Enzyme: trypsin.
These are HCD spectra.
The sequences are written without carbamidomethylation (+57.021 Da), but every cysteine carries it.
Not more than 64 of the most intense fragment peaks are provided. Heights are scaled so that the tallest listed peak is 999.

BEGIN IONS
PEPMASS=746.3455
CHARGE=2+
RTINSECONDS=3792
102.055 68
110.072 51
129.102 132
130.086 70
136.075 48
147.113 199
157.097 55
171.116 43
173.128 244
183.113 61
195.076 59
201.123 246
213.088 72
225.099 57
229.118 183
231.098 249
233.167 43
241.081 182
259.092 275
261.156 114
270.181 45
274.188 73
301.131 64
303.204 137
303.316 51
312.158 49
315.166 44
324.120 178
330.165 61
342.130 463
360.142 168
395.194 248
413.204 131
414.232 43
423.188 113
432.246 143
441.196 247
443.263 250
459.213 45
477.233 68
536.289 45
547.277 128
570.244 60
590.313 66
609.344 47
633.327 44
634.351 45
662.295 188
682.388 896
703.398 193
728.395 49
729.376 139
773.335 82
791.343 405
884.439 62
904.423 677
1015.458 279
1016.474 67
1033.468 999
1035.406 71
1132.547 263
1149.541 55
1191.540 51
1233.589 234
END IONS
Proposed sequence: EETVELEDDEGVK
Match probability: 90%
PTMs: none
Molecular formula: C61H98N14O29
Precursor error: +9.4 ppm
Neutral mass: 1490.676 Da
Stretches of unproven order: G11-V12
Interpreted peaks:
* 147.113 = y1
* 303.204 = y3
* 432.246 = y4
* 547.277 = y5
* 662.295 = y6
* 791.343 = y7
* 904.423 = y8
* 1033.468 = y9
* 1132.547 = y10
* 1233.589 = y11
* 259.092 = b2
* 360.142 = b3
* 459.213 = b4
* 129.102 = y1-H2O
* 130.086 = y1-NH3
* 414.232 = y4-H2O
* 773.335 = y7-H2O
* 1015.458 = y9-H2O
* 241.081 = b2-H2O
* 342.130 = b3-H2O
* 441.196 = b4-H2O
* 570.244 = b5-H2O
* 102.055 = a1
* 231.098 = a2
* 157.097 = int. GV
* 173.128 = int. TV-CO
* 183.113 = int. TV-H2O
* 201.123 = int. TV
* 229.118 = int. VE
* 312.158 = int. ETV-H2O
* 330.165 = int. ETV